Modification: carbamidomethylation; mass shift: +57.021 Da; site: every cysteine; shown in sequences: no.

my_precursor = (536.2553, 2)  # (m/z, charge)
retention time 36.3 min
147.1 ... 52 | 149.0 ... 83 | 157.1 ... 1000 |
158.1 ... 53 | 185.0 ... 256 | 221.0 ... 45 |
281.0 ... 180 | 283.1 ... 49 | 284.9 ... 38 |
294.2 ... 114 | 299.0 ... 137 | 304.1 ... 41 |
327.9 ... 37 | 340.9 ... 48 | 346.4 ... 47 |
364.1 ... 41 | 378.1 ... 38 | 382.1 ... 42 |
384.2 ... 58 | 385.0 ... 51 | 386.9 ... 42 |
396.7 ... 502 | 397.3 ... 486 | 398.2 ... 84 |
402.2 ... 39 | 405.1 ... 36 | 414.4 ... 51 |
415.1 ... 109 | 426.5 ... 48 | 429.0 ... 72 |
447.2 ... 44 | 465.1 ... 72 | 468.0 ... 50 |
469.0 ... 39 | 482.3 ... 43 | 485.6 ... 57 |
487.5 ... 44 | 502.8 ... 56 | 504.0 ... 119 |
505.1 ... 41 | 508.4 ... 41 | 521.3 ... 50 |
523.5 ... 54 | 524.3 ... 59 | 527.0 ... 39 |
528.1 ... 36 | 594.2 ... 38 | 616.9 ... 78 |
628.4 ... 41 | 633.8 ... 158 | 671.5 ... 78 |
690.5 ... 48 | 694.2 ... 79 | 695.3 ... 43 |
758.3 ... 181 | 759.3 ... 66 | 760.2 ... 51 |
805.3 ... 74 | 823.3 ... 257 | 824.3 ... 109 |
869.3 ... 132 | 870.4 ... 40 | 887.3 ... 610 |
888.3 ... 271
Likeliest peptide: AIESM[Oxidation]TEFK, 99%
Elemental formula: C46H74N10O17S
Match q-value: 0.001
Protein match: Alkaline shock protein (HMPREF0389_00708, D6GPT5)
Protein's organism: Filifactor alocis
Residues whose order the peaks leave open: A1-I2, S4-M5, T6-E7
Interpreted peaks: a2 at 157.1, y7 at 887.3, y7 M+1 at 888.3, b2 at 185.0, y6 at 758.3, y7-H2O at 869.3, y2 at 294.2, y6 M+1 at 759.3, y4 at 524.3, y1 at 147.1, y7-H2O M+1 at 870.4

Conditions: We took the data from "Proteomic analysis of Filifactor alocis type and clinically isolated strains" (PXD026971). The sample was taken from Filifactor alocis. The study compares the whole proteomes of a Filifactor alocis reference strain and nine clinical oral isolates by label-free quantification, in triplicate cultures per strain. Strains carrying the RTX toxin gene ftxA are compared with strains lacking it. Plate-grown cells (FAA, anaerobic, 3 days) suspended in PBS, digested with PreOmics iST kit; nano-LC C18 (EASY-Spray) 110 min gradient, Orbitrap Fusion DDA, HCD ion trap MS/MS; pooled reference sample for Progenesis label-free quantification. Conditions of this sample: material: cells; medium: fastidious anaerobe agar; time: 3 days; extract: tryptic digest (PreOmics iST). The enzyme used for digestion was trypsin. Instrument: Orbitrap Fusion; fragmentation: HCD. Fragment m/z values are accurate only to about 0.5.